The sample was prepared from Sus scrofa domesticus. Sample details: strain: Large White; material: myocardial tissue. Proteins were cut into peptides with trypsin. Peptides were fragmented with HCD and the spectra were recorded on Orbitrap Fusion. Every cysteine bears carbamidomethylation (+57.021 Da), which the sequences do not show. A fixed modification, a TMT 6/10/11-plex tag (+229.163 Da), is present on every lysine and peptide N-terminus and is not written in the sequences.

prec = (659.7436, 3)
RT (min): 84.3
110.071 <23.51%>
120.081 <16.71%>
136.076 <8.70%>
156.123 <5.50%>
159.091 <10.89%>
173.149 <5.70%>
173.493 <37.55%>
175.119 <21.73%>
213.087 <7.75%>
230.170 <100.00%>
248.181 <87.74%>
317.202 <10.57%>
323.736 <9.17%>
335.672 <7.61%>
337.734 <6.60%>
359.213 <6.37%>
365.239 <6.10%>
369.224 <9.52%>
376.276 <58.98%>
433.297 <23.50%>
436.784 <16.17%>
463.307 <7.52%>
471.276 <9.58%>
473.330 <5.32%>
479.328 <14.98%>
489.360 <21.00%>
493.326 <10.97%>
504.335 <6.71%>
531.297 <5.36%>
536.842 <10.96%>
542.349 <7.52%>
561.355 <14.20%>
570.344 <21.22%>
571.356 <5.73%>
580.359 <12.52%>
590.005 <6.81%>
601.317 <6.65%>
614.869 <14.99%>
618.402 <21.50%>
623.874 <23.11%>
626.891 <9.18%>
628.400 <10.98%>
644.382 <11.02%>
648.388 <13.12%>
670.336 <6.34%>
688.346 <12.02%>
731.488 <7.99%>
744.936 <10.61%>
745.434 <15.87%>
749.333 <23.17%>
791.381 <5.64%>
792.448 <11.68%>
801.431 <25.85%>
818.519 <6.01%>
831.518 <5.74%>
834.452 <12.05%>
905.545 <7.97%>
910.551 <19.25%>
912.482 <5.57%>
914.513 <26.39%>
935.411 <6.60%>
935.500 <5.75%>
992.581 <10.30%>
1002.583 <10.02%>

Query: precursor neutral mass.
Computed: 1976.209 Da. Method: (m/z − 1.00728) × 3.

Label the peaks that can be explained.
- y1, 376.276
- y2, 489.360
- y3, 618.402
- y4, 731.488
- y5, 818.519
- y6, 905.545
- y7, 992.581
- b1, 317.202
- b2++, 337.734
- b4++, 436.784
- b5++, 493.326
- b6++, 536.842
- b7++, 580.359
- b8++, 623.874
- b10++, 744.936
- b7-H2O++, 571.356
- b8-H2O++, 614.869
- intact tag, 230.170
- b10++ iso1, 745.434

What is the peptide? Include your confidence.
#1 SKPTISSSIELK (prob. 99%)

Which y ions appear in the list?
y1, y2, y3, y4, y5, y6 and y7.

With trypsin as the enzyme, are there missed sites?
Missed cleavages: none.

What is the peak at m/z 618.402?
The signal at m/z 618.402 corresponds to y3, namely the last 3 residues (ELK), charge 1+.

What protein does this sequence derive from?
Apolipoprotein B (APOB, A0A8D1DBA1), residues 3449 to 3460 (shared; other genes: 5).